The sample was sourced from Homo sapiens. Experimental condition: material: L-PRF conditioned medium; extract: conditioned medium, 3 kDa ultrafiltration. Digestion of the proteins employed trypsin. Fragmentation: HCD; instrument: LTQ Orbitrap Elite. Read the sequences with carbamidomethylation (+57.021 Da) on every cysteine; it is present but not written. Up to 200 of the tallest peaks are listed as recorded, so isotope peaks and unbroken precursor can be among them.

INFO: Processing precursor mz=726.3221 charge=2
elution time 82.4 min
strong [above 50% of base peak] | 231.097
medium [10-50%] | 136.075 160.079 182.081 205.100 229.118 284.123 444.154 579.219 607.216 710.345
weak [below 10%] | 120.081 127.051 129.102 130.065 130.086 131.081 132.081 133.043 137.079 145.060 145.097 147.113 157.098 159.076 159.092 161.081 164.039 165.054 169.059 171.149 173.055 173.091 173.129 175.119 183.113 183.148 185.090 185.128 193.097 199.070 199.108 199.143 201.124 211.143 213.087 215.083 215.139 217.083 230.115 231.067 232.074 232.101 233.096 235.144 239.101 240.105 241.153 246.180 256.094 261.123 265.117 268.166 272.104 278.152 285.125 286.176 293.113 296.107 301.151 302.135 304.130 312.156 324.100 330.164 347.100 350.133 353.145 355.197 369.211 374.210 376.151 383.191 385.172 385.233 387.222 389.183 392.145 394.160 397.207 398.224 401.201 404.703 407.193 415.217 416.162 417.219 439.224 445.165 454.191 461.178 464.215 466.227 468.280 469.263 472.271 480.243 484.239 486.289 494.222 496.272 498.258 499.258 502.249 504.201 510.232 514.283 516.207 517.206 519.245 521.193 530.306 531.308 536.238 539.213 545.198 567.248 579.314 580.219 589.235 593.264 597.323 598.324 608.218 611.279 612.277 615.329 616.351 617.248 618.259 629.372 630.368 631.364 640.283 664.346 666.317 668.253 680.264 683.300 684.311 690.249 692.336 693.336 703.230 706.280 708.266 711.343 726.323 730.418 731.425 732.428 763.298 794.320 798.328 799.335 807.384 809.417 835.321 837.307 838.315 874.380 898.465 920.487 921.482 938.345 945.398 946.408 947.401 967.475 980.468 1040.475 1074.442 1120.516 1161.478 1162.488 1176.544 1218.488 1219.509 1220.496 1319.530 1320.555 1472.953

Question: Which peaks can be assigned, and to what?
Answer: 231.097 y2 +PD, 394.160 y3 +Y, 837.307 y7, 938.345 y8 +T, 229.118 b2 +VE, 330.164 b3 +T, 401.201 b4 +A, 514.283 b5 +L, 615.329 b6 +T, 213.087 y2-H2O, 376.151 y3-H2O, 607.216 y5-H2O, 312.156 b3-H2O, 383.191 b4-H2O, 496.272 b5-H2O, 597.323 b6-H2O, 1040.475 b10-H2O, 201.124 a2, 486.289 a5, 726.323 p(2+), 268.166 internal TAL-H2O, 284.123 internal PDA, 286.176 internal TAL, 302.135 internal ETA, 347.100 internal DAC, 385.172 internal TPDA, 387.222 internal TALT, 415.217 internal ETAL, 444.154 internal PDAC, 133.043 Imm-C(cam), 136.075 Imm-Y, 137.079 Imm-Y iso1, 232.101 y2 iso1, 285.125 internal PDA iso1, 598.324 b6-H2O iso1, 608.218 y5-H2O iso1, 838.315 y7 iso1

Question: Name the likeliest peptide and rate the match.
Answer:
1. VETALTPDACYPD, 0.99

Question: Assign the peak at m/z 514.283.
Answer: m/z 514.283: b5, the first 5 residues (VETAL), charge 1+.